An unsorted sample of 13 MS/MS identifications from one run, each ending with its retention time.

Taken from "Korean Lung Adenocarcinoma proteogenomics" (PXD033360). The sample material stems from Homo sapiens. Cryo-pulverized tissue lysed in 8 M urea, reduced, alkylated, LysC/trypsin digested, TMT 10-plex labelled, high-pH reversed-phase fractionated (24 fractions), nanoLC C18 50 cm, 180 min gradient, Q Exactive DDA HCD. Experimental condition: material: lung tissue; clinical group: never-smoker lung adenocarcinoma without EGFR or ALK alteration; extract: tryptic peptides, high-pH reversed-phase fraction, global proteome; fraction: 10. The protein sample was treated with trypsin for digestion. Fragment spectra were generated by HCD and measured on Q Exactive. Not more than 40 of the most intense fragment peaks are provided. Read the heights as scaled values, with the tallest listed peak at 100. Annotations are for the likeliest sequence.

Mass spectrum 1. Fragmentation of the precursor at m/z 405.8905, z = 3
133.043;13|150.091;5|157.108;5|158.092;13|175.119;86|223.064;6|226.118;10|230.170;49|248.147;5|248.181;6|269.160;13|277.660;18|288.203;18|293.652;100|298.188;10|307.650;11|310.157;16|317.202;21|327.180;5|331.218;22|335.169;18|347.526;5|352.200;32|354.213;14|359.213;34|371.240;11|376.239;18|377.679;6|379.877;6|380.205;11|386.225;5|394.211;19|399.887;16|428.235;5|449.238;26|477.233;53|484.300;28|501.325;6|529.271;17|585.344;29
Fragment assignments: imm C(cam) (133.043) | y1-H2O (157.108) | y1-NH3 (158.092) | y1 (175.119) | cleaved tag (230.170) | b3++ (307.650) | b1 (317.202) | y2 (331.218) | b5-H2O++ (377.679) | precursor-H2O+++ (399.887) | a2 (449.238) | b2 (477.233) | y4-NH3 (484.300) | y4 (501.325) | y5-NH3 (585.344)
Possible peptides:
* (tmt)-SC(cam)HTGLRR (confidence 99%)
RT (min): 53.9

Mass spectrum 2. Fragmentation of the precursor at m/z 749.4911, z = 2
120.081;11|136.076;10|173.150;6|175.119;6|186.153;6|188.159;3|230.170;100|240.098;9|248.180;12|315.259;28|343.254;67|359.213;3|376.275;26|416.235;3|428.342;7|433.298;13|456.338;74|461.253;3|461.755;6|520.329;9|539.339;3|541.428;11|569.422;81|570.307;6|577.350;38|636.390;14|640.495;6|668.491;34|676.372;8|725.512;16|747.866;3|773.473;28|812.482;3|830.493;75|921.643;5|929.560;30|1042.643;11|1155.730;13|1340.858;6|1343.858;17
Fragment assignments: cleaved tag (230.170) | a1 (315.259) | b1 (343.254) | y1 (376.275) | a2 (428.342) | y2 (433.298) | b2 (456.338) | y3 (520.329) | a3 (541.428) | b3 (569.422) | y4 (577.350) | a4 (640.495) | b4 (668.491) | b5 (725.512) | y6 (773.473) | y7-H2O (812.482) | y7 (830.493) | y8 (929.560) | y9 (1042.643) | y10 (1155.730)
Possible peptides:
* (tmt)-ILLVGPVGSGK(tmt) (confidence 99%)
RT (min): 158.6

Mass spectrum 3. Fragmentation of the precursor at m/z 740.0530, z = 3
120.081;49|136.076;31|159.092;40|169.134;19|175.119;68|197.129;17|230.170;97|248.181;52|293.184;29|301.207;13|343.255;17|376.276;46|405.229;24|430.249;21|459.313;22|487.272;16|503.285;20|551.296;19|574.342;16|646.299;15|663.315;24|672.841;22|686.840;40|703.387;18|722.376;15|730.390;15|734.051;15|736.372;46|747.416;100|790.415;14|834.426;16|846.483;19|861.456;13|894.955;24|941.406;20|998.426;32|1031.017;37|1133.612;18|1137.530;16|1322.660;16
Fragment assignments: imm F (120.081) | imm W (159.092) | int. VP-CO (169.134) | y1 (175.119) | int. VP (197.129) | cleaved tag (230.170) | b1 (301.207) | b6-H2O++ (405.229) | b2 (430.249) | b3 (487.272) | y4 (551.296) | b10++ (686.840) | y6-NH3 (730.390) | precursor-H2O+++ (734.051) | b11++ (736.372) | y6 (747.416) | b13++ (834.426) | y7 (846.483) | y15++ (894.955) | y9 (1133.612)
Possible peptides:
* (tmt)-AEGPSREETWVPVFTQR (confidence 99%)
RT (min): 142.7

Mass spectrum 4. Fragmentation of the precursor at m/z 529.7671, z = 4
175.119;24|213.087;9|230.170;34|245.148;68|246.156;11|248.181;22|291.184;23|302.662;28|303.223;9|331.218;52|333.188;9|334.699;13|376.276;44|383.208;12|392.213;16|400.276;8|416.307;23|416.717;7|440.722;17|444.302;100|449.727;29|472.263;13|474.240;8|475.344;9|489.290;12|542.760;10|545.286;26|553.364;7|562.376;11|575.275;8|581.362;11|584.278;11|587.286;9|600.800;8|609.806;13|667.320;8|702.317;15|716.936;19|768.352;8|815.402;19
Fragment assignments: y1 (175.119) | cleaved tag (230.170) | y4++ (245.148) | y2 (246.156) | b3++ (291.184) | y5++ (302.662) | a1 (303.223) | b1 (331.218) | b4++ (334.699) | b5-H2O++ (383.208) | b5++ (392.213) | a2 (416.307) | y7++ (416.717) | b6-H2O++ (440.722) | b2 (444.302) | b6++ (449.727) | y4-NH3 (472.263) | y4 (489.290) | b8++ (542.760) | y10++ (545.286) | a3 (553.364) | b3 (581.362) | b9-H2O++ (584.278) | y5-NH3 (587.286) | y11-H2O++ (600.800) | y11++ (609.806) | y12++ (667.320) | y6-NH3 (702.317) | y14++ (768.352) | y7-NH3 (815.402)
Possible peptides:
* (tmt)-TLHSDDEGTVLDDSRAR (confidence 99%)
RT (min): 97.6

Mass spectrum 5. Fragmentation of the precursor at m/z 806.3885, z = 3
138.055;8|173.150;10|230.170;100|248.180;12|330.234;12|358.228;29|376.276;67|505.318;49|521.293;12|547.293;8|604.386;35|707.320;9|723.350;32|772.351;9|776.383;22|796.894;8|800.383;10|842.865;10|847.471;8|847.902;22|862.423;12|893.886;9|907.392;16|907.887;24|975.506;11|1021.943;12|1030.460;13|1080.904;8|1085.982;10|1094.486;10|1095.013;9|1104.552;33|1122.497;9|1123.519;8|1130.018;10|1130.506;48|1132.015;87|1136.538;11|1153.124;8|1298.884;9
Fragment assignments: cleaved tag (230.170) | a1 (330.234) | b1 (358.228) | y1 (376.276) | y2 (505.318) | b2 (521.293) | y3 (604.386) | b4 (723.350) | precursor-H2O+++ (800.383) | b11++ (842.865) | y5 (847.471) | y11++ (847.902) | b5-NH3 (862.423) | b12++ (907.392) | b12++ isotope (907.887) | b6-NH3 (975.506) | y14-NH3++ (1021.943) | y14++ (1030.460) | b7-NH3 (1104.552) | y7 (1136.538)
Possible peptides:
* (tmt)-QYSDRLEC(cam)C(cam)ENEVEK(tmt) (confidence 99%)
RT (min): 113.8

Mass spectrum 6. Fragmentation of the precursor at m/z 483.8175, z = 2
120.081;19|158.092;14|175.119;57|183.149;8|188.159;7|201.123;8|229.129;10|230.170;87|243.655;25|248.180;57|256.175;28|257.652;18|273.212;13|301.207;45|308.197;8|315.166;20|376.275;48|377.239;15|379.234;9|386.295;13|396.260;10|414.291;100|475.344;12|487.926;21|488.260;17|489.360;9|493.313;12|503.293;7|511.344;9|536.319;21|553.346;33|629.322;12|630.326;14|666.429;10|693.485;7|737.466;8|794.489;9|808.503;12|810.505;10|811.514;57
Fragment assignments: y1-NH3 (158.092) | y1 (175.119) | y2-NH3 (229.129) | cleaved tag (230.170) | a1 (273.212) | b1 (301.207) | int. LPP (308.197) | int. PPIA (379.234) | a2 (386.295) | b2 (414.291) | b3 (511.344) | y5-NH3 (536.319) | y5 (553.346) | y6 (666.429)
Possible peptides:
* (tmt)-ALPPIAR (confidence 98%)
RT (min): 120.1

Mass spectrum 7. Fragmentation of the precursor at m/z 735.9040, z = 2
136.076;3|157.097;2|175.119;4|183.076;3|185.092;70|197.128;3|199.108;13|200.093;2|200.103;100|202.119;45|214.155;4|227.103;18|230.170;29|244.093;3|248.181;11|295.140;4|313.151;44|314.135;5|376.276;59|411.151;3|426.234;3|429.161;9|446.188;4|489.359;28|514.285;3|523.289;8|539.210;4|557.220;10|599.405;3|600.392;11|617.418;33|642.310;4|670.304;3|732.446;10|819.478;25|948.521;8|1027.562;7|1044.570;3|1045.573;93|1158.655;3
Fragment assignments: a2 (157.097) | b2 (185.092) | int. PE-CO (199.108) | int. AQ (200.103) | int. PE (227.103) | cleaved tag (230.170) | int. DQ (244.093) | b3-H2O (295.140) | b3 (313.151) | int. PES (314.135) | y1 (376.276) | b4 (426.234) | int. PESD (429.161) | y2 (489.359) | y7-H2O++ (514.285) | b5 (523.289) | int. PESDQ (557.220) | y3-H2O (599.405) | y3-NH3 (600.392) | y3 (617.418) | int. PESDQI (670.304) | y4 (732.446) | y5 (819.478) | y6 (948.521) | y7-H2O (1027.562) | y7 (1045.573) | y8 (1158.655)
Possible peptides:
* (ac)-AAQIPESDQIK(tmt) (confidence 99%)
RT (min): 138.9

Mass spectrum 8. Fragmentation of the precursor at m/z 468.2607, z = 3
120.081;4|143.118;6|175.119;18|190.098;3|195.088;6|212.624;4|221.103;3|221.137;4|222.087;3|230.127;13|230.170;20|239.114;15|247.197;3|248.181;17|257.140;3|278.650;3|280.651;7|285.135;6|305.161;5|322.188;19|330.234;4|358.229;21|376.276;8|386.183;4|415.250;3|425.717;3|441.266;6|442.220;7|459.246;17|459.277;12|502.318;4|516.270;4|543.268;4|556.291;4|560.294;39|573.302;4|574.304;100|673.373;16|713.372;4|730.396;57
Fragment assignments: imm F (120.081) | y1 (175.119) | int. TH-H2O (221.103) | y3++ (230.127) | cleaved tag (230.170) | int. TH (239.114) | int. HF-CO (257.140) | y4++ (280.651) | int. HF (285.135) | y2-NH3 (305.161) | y2 (322.188) | a1 (330.234) | b1 (358.229) | int. THF (386.183) | b2-H2O (441.266) | y3-NH3 (442.220) | y3 (459.246) | b2 (459.277) | y4-NH3 (543.268) | b3-H2O (556.291) | y4 (560.294) | b3 (574.304) | b4 (673.373) | b5-NH3 (713.372) | b5 (730.396)
Possible peptides:
* (tmt)-QTDVGITHFR (confidence 99%)
RT (min): 105.3

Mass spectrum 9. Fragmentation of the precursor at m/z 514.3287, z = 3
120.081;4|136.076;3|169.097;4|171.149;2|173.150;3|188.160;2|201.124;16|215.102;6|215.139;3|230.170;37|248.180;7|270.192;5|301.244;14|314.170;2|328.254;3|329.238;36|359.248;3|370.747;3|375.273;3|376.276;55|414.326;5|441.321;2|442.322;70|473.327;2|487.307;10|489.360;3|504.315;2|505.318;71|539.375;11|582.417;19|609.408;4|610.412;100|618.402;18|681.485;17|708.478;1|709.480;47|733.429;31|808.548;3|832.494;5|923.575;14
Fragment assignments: int. PA (169.097) | int. VD (215.102) | cleaved tag (230.170) | a1 (301.244) | int. VVD (314.170) | b1 (329.238) | y1-NH3 (359.248) | y1 (376.276) | a2 (414.326) | b2 (442.322) | y2-H2O (487.307) | y2 (505.318) | b3 (539.375) | a4 (582.417) | b4 (610.412) | y3 (618.402) | a5 (681.485) | b5 (709.480) | y4 (733.429) | b6 (808.548) | y5 (832.494) | b7 (923.575)
Possible peptides:
* (tmt)-VLPAVVDIEK(tmt) (confidence 99%)
RT (min): 161.3

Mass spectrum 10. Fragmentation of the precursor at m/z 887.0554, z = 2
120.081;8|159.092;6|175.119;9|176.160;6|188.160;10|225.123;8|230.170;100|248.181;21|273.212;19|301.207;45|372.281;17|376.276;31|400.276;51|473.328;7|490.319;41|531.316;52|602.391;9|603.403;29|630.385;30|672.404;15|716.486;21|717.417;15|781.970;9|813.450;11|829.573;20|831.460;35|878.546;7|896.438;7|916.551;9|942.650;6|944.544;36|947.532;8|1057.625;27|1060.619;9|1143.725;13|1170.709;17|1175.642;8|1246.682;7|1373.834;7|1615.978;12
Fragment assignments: cleaved tag (230.170) | a1 (273.212) | b1 (301.207) | a2 (372.281) | y1 (376.276) | b2 (400.276) | y2 (490.319) | b3 (531.316) | a4 (602.391) | y3 (603.403) | b4 (630.385) | y4 (716.486) | b5 (717.417) | b6-H2O (813.450) | y5 (829.573) | b6 (831.460) | precursor-NH3++ (878.546) | a7 (916.551) | y6 (942.650) | b7 (944.544) | b8 (1057.625) | y8 (1143.725) | b9 (1170.709) | y10 (1373.834)
Possible peptides:
* (tmt)-AVMVSNILLINK(tmt) (confidence 99%)
RT (min): 168.5

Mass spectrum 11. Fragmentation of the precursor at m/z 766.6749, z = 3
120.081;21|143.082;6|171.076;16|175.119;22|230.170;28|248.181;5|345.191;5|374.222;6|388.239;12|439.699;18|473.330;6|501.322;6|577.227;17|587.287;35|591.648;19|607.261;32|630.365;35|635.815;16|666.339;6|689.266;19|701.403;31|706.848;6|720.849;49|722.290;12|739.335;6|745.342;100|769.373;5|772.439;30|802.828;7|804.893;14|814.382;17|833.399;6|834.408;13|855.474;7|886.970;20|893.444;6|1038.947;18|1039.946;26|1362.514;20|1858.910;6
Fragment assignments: y1 (175.119) | cleaved tag (230.170) | b2 (388.239) | y7++ (439.699) | a3 (473.330) | b3 (501.322) | y9++ (577.227) | y5 (607.261) | b4 (630.365) | b5 (701.403) | y6 (722.290) | precursor-CH4SO+++ (745.342) | b6 (772.439) | b7-CH4SO (855.474) | y11-NH3 (1362.514)
Possible peptides:
* (tmt)-GTIEAAM(ox)PEC(cam)DRDSGQC(cam)R (confidence 99%)
RT (min): 91.7

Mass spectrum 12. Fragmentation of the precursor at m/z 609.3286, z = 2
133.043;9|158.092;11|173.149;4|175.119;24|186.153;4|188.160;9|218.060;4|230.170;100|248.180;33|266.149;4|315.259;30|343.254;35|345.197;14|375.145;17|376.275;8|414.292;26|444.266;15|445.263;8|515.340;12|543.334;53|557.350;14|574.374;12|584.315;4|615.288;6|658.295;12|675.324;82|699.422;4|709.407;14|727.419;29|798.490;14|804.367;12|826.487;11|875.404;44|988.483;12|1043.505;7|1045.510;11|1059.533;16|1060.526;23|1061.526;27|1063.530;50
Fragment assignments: imm C(cam) (133.043) | y1-NH3 (158.092) | y1 (175.119) | int. C(cam)G (218.060) | cleaved tag (230.170) | a1 (315.259) | b1 (343.254) | y3-NH3 (375.145) | b2 (414.292) | a3 (515.340) | b3 (543.334) | y6-NH3 (658.295) | y6 (675.324) | a5 (699.422) | b5-H2O (709.407) | b5 (727.419) | a6 (798.490) | y7 (804.367) | b6 (826.487) | y8 (875.404)
Possible peptides:
* (tmt)-IAEPSVC(cam)GR (confidence 99%)
RT (min): 107.1

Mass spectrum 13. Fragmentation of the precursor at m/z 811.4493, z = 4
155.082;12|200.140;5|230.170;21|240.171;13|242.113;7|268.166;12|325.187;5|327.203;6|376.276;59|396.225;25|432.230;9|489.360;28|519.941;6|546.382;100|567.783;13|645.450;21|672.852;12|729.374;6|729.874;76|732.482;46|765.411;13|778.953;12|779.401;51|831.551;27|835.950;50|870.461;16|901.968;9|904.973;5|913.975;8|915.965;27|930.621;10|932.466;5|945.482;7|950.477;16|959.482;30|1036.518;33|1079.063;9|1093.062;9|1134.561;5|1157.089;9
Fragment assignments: int. PG (155.082) | cleaved tag (230.170) | int. SPG (242.113) | int. PGI (268.166) | int. PLN (325.187) | int. LNV (327.203) | y1 (376.276) | int. PGIQ (396.225) | b2 (432.230) | y2 (489.360) | y3 (546.382) | b8++ (567.783) | y4 (645.450) | b10++ (672.852) | b11++ (729.874) | y5 (732.482) | b12++ (779.401) | y6 (831.551) | b13++ (835.950) | b14++ (915.965) | y7 (930.621) | b6 (932.466) | b15-H2O++ (950.477) | b15++ (959.482) | b17++ (1036.518) | b18++ (1093.062) | b8 (1134.561) | b19++ (1157.089)
Possible peptides:
* (tmt)-SDTQRDTTPLNVLC(cam)SPGIQVVSVGIK(tmt) (confidence 99%)
RT (min): 164.2